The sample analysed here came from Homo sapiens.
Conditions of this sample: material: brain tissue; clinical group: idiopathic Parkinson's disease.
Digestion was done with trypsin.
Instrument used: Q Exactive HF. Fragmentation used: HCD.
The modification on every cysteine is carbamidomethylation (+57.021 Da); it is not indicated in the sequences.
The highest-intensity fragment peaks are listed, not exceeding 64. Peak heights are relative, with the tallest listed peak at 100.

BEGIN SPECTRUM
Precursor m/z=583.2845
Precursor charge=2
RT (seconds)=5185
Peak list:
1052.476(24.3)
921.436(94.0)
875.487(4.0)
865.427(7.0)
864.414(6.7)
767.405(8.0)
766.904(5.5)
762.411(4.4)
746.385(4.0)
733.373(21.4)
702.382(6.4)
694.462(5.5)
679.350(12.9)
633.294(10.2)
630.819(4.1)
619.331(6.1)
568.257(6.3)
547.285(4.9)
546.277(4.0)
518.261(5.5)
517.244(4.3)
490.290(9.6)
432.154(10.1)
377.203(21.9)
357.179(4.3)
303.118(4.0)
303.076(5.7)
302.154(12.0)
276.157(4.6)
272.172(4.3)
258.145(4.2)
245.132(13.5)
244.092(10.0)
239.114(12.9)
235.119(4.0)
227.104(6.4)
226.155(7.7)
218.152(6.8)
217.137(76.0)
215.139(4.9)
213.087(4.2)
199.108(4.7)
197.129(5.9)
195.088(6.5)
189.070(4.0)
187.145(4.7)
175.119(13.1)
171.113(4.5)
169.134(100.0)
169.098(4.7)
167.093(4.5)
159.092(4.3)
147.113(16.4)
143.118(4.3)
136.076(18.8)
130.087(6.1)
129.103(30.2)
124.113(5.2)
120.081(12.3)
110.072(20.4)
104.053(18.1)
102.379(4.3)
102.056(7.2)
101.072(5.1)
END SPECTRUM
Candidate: LMGMNEITEK (high)
Elemental formula: C48H84N12O17S2 | Monoisotopic mass: 1164.5519 Da | Share of listed intensity explained: 53% | Protein match: AP-3 complex subunit beta-2 (AP3B2, Q13367)
Fragment ions:
m/z 102.06: immonium E
m/z 104.05: immonium M
m/z 129.10: y1-H2O
m/z 130.09: y1-NH3
m/z 147.11: y1
m/z 187.15: int(IT-CO)
m/z 189.07: int(MG)
m/z 197.13: int(IT-H2O)
m/z 215.14: int(IT)
m/z 217.14: a2
m/z 244.09: int(NE)
m/z 245.13: b2
m/z 258.15: y2-H2O
m/z 276.16: y2
m/z 302.15: b3
m/z 357.18: int(NEI)
m/z 377.20: y3
m/z 432.15: int(GMNE)
m/z 490.29: y4
m/z 619.33: y5
m/z 733.37: y6
m/z 864.41: y7
m/z 921.44: y8
m/z 1052.48: y9